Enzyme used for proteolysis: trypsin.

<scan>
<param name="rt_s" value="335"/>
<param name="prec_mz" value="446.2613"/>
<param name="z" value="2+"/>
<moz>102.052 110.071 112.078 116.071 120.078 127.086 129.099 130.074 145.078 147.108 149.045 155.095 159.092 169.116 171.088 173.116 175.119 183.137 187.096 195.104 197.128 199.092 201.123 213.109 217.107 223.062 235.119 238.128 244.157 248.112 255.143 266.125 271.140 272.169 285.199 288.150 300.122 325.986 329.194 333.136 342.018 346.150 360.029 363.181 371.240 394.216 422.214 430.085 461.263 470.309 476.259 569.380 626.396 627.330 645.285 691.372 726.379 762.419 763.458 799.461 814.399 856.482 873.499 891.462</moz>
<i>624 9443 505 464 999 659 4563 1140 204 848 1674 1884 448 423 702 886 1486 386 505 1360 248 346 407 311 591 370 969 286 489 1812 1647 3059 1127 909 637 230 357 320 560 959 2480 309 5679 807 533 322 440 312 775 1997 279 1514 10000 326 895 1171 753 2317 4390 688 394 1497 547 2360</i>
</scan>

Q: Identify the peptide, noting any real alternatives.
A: GAHGVVVPR
ID confidence: 0.99

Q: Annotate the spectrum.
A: imm. H = 110.071; y1 = 175.119; internal VP = 197.128; a3 = 238.128; b3-18 = 248.112; y2-17 = 255.143; b3 = 266.125; y2 = 272.169; y3 = 371.240; b5 = 422.214; y4 = 470.309; y5 = 569.380; y6 = 626.396; y7 = 763.458

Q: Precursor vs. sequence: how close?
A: Error in ppm: -0.7 (calculated m/z 446.2616).

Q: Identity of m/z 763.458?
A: The ion y7 accounts for m/z 763.458: the last 7 residues (HGVVVPR), charge 1+.

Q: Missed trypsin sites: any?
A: No missed cleavages.